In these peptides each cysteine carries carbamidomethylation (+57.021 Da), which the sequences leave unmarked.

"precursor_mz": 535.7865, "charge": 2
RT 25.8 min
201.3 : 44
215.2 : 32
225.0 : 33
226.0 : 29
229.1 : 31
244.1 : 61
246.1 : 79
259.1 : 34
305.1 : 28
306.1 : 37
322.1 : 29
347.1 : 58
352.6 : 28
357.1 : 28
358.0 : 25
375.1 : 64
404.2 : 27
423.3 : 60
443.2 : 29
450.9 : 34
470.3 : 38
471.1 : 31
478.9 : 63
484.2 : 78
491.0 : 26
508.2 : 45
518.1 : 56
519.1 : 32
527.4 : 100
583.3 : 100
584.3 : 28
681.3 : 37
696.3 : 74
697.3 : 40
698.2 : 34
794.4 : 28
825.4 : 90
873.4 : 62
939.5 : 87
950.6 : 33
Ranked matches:
* MNEIVHSLK, probability 99%
Mods: none | Calculated monoisotopic mass: 1069.5590 Da | Error: -0.5 ppm | Intensity explained: 45% | Order not fixed by the main ion series: H6-K9
Labelled peaks: [(229.1, "b2-NH3"), (246.1, "b2"), (347.1, "y3 or a3"), (357.1, "b3-H2O"), (375.1, "b3"), (404.2, "y7-H2O^2+"), (470.3, "y8^2+"), (484.2, "y4"), (583.3, "y5"), (584.3, "y5 isotope"), (696.3, "y6"), (697.3, "y6 isotope"), (794.4, "b7-NH3"), (825.4, "y7"), (939.5, "y8")]

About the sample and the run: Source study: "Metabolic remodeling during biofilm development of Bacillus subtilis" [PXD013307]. The origin of the sample is Bacillus subtilis subsp. subtilis NCIB 3610 = ATCC 6051 = DSM 10. Sample conditions: strain: NCIB 3610; material: pellicle biofilm cells; time: 28 h. Digestion: trypsin. The experiment used HCD for fragmentation. Fragment m/z values are accurate only to about 0.5.